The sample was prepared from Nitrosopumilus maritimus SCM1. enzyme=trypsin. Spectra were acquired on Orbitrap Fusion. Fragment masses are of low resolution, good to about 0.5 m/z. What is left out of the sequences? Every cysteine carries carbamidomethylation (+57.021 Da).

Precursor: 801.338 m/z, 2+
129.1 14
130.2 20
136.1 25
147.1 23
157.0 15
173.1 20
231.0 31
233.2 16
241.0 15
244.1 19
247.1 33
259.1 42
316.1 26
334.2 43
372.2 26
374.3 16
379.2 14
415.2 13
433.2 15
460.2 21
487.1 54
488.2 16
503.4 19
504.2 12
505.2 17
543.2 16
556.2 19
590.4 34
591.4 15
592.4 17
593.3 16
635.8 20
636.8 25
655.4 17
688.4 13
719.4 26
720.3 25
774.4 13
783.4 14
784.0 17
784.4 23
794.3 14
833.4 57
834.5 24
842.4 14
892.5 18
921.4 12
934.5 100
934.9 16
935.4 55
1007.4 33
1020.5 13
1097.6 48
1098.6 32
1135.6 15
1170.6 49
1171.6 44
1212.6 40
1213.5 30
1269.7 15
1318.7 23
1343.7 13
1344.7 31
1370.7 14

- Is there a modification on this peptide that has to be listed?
  No modifications to list.

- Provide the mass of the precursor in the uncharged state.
  Applying (m/z − 1.00728) × 2 yields 1600.661 Da.

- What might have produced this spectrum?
  EEMDYTNESENLK - confident

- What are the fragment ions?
  y8 (934.5), y7 (833.4), b4-18 (487.1), y9 (1097.6), b2 (259.1), y10 (1212.6), y5 (590.4), y9 M+1 (1098.6), a2 (231.0), y10 M+1 (1213.5), b3-18 (372.2), y6 (719.4), immonium Y (136.1), y7 M+1 (834.5), y1 (147.1), y4 (503.4), b4 (505.2), y3 (374.3), b4-18 M+1 (488.2), y5 M+1 (591.4), y1-18 (129.1), y11 (1343.7)

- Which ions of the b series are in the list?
  b2 and b4.

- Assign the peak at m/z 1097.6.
  For m/z 1097.6, the assignment is y9: the last 9 residues (YTNESENLK), charge 1+.